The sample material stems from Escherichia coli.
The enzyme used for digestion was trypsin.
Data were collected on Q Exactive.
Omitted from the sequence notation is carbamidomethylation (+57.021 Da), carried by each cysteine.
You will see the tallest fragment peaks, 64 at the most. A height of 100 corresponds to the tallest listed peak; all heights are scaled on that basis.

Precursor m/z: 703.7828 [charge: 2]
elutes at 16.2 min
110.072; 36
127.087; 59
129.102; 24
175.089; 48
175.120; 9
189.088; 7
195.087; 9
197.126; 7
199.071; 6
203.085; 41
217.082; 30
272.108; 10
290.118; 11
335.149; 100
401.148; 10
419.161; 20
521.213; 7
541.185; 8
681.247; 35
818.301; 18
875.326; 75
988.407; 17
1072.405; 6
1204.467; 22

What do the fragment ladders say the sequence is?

Taking the precursor at m/z 703.7828 with its charge of 2+, we get a neutral mass of 1405.551 Da.

y ladder as read from the C-terminus, with water plus a proton (19.018) as the base:
y1 175.120: +156.102 = R
y2 335.149: +160.029 = C(+57.02)
y(n) 521.213: +186.064 = possibly W, or A + D, or E + G (order not shown)
y(n) 681.247: +160.034 = C(+57.02)
y(n) 818.301: +137.054 = H
y(n) 875.326: +57.025 = G
y(n) 988.407: +113.081 = L/I
y(n) 1204.467: +216.060 = possibly D + T, or E + S (order not shown)
Gap from the last y ion to MH+: 202.09 = possibly A + M, or T + T (order not shown)

The b-ion series, read from the N-terminus, with a start of 1.007 (one proton):
b2 203.085: +202.078 = possibly A + M, or D + S, or T + T (order not shown)
b3 290.118: +87.033 = S
b4 419.161: +129.043 = E
b(n) 1072.405: +653.244 = an open gap
From: last b ion; to: whole peptide (MH+ - H2O); difference: 316.14 = possibly C(+57.02) + R (order not shown)

These steps get as far as (202.078 Da)SELGHC(186.064 Da)CR, leaving the gaps open. Leu and Ile weigh the same, so both are written L.

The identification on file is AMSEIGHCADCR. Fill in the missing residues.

AM accounts for the 202.078 gap (calc. 202.078).
AD accounts for the 186.064 gap (calc. 186.064).
Its calculated mass is 1405.554 Da, and the precursor gives 1405.551.

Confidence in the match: secure
Peak assignments:
- 110.072: immonium H
- 175.089: a2
- 175.120: y1
- 189.088: internal SE-28
- 195.087: internal GH
- 199.071: internal SE-18
- 203.085: b2
- 217.082: internal SE
- 272.108: b3-18
- 290.118: b3
- 335.149: y2
- 401.148: b4-18
- 419.161: b4
- 521.213: y4
- 681.247: y5
- 818.301: y6
- 875.326: y7
- 988.407: y8
- 1072.405: b10
- 1204.467: y10